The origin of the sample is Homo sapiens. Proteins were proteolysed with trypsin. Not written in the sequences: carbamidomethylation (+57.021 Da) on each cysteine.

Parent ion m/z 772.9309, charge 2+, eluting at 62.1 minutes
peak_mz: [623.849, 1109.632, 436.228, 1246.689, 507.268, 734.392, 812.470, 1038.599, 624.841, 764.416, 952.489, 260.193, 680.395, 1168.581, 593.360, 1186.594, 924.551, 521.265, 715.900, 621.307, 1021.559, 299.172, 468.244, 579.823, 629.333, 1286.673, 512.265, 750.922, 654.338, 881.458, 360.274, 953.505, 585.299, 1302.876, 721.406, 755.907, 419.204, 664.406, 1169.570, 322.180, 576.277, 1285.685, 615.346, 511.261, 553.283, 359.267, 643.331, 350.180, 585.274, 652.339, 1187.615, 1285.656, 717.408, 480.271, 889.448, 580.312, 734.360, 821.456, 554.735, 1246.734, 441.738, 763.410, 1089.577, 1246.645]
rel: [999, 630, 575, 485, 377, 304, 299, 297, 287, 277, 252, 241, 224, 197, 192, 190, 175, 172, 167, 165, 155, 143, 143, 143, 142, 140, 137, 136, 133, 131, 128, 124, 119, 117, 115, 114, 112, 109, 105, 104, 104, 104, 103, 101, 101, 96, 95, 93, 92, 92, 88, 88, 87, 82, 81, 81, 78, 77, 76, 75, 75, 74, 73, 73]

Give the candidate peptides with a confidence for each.
NAIHANLFASFVLK, high, 99%

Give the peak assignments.
y2 (260.193), b3 (299.172), y3 (359.267), b4-NH3 (419.204), b4 (436.228), b9-NH3++ (468.244), b5 (507.268), b10-H2O++ (511.261), b11-NH3++ (585.299), y5 (593.360), y11-NH3++ (615.346), b6 (621.307), y11++ (623.849), b12++ (643.331), y6 (664.406), y12++ (680.395), y13++ (715.900), b7 (734.392), p-NH3++ (764.416), b8 (881.458), y8 (924.551), b9 (952.489), y9-NH3 (1021.559), y9 (1038.599), y10 (1109.632), b11-H2O (1168.581), b11-NH3 (1169.570), b11 (1186.594), y11 (1246.689), b12 (1285.656)

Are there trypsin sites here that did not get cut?
No site was missed.

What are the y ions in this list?
y2, y3, y5, y6, y8, y9, y10, y11, y12 and y13.

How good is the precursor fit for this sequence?
Calculated m/z: 772.9328; error: -2.5 ppm.